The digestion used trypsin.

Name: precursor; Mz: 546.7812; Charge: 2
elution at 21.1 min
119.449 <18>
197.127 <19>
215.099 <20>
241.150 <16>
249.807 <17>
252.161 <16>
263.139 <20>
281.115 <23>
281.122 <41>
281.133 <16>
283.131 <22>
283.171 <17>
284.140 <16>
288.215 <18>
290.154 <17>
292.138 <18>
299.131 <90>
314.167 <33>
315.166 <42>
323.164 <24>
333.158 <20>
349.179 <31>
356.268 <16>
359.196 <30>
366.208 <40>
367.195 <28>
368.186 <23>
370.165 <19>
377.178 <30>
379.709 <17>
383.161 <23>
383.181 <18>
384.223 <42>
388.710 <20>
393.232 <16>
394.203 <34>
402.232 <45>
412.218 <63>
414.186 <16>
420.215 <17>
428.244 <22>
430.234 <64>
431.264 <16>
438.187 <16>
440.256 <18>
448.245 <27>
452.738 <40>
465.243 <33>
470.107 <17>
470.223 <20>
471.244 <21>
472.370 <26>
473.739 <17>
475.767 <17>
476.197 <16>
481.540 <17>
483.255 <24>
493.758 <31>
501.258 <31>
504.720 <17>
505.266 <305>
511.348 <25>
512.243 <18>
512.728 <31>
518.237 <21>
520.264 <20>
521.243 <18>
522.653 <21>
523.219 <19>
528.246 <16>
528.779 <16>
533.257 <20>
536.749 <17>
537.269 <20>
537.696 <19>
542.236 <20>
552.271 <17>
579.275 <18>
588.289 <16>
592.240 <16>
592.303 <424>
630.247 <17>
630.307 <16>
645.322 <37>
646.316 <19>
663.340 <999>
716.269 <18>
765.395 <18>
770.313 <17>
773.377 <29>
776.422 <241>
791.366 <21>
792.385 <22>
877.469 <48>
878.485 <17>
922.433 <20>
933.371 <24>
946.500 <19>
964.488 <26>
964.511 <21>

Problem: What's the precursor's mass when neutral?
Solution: 1091.548 Da = 2 × (m/z − 1.00728).

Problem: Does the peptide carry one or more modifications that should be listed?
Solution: Yes, namely carbamidomethylation on the N-terminus.

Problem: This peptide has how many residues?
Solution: It contains 11 residues.

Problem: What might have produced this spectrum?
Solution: [Carbamidomethyl]-ASTLASGVSSR (confidence 0.85)

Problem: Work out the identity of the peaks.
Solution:
- y3+ +SSR, 349.179
- y4+ +V, 448.245
- y5+ +G, 505.266
- y6+ +S, 592.303
- y7+ +A, 663.340
- y8+ +L, 776.422
- y8++, 388.710
- y9+ +T, 877.469
- y10+ +S, 964.511
- b4+, 430.234
- b5+ +A, 501.258
- b6+ +S, 588.289
- b7+ +G, 645.322
- y7-NH3+, 646.316
- y7-H2O++, 323.164
- y8-H2O++, 379.709
- y10-H2O+, 946.500
- b3-H2O+, 299.131
- b4-H2O+, 412.218
- b5-H2O+, 483.255
- a4+, 402.232
- internal ASGV, 315.166

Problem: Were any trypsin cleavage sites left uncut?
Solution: None were missed.

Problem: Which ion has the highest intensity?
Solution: For m/z 663.340, the assignment is y7+: the last 7 residues (ASGVSSR), charge 1+.